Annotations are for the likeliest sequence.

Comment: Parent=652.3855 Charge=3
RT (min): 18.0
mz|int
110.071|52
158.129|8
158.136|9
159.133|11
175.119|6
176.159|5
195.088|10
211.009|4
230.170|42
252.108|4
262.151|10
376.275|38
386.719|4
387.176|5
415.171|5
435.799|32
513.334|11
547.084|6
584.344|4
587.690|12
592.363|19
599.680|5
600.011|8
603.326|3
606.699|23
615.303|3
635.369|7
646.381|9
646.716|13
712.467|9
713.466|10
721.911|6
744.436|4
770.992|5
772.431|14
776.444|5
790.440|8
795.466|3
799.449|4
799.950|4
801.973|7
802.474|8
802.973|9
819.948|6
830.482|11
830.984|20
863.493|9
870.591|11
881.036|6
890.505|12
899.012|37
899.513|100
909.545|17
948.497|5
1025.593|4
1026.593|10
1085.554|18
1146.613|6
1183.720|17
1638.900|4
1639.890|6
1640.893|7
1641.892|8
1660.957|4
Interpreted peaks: 376.275 y1 | 513.334 y2 | 870.591 y3 | 435.799 y3++ | 1183.720 y6 | 592.363 y6++ | 770.992 y7++ | 881.036 y9++ | 587.690 y9+++ | 909.545 y10++ | 606.699 y10+++ | 195.088 b2 | 252.108 b3 | 415.171 b4 | 772.431 b5 | 386.719 b5++ | 1085.554 b8 | 721.911 b9++ | 790.440 b10++ | 387.176 a4 | 744.436 a5 | 646.381 parent-H2O+++ | 646.716 parent-NH3+++ | 635.369 internal GGYK[+229.1629] | 110.071 imm(H) | 230.170 whole tag
Match: HGGYK[+229.1629]PTDK[+229.1629]HK[+229.1629], probability 99%
Chemical formula: C80[13C]12H146N21[15N]3O22
Error: -0.5 ppm
Explained intensity: 50%
Cleavages seen: 8 of 10
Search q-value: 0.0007
Protein: Creatine kinase M-type (Ckm, P07310)
Taxon: Mus musculus

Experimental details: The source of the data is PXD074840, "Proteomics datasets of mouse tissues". Species sampled: Mus musculus. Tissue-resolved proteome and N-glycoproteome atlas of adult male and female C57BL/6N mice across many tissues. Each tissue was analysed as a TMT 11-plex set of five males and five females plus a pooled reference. The sample: strain: C57BL/6N; sex: male and female mixed in TMT set. Proteins were subjected to digestion with trypsin. Instrument: Orbitrap Exploris 240; fragmentation: HCD.